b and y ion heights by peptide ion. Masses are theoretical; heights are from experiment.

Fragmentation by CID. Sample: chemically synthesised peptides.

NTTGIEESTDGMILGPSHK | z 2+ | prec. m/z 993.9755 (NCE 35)
371.204 1 y3
374.167 3 b4
468.257 15 y4
470.258 5 y9^2
487.251 6 b5
525.278 61 y5
616.294 4 b6
621.811 2 y12^2
638.362 45 y6
686.332 1 y13^2
745.336 7 b7
750.854 4 y14^2
751.446 34 y7
807.396 6 y15^2
832.368 5 b8
835.906 29 y16^2
882.487 9 y8
886.430 60 y17^2
920.923 10 b18^2
933.416 4 b9
936.954 14 y18^2
939.508 100 y9
1048.443 26 b10
1054.535 27 y10
1105.464 3 b11
1155.583 32 y11
1236.505 8 b12
1242.615 60 y12
1349.589 12 b13
1371.657 42 y13
1462.673 17 b14
1500.700 56 y14
1519.694 6 b15
1613.784 5 y15
1670.805 11 y16
1703.779 1 b17
1771.853 4 y17
1840.838 2 b18

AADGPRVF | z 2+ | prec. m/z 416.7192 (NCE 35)
143.081 29 b2
166.086 17 y1
258.108 21 b3
259.658 3 y4^2
265.155 4 y2
284.646 2 b6^2
315.130 20 b4
334.180 11 b7^2
345.682 35 y6^2
381.201 6 y7^2
518.309 39 y4
568.284 5 b6
575.330 39 y5
667.352 24 b7
690.357 100 y6
761.394 3 y7

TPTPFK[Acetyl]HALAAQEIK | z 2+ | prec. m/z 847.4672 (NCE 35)
260.197 4 y2
300.155 2 b3
389.239 4 y3
397.208 2 b4
490.780 1 y9^2
517.298 7 y4
518.285 2 b9^2
544.277 1 b5
553.803 3 b10^2
575.833 8 y10^2
588.335 14 y5
589.322 3 b11^2
649.367 6 y11^2
653.351 6 b12^2
659.372 19 y6
697.893 100 y12^2
714.382 7 b6
717.872 32 b13^2
748.417 64 y13^2
772.456 17 y7
774.414 15 b14^2
796.943 9 y14^2
922.478 6 b8
980.552 31 y9
1035.562 11 b9
1106.599 12 b10
1150.658 8 y10
1177.636 10 b11
1297.726 5 y11
1305.695 7 b12
1394.779 22 y12
1434.738 10 b13
1495.827 5 y13
1547.822 4 b14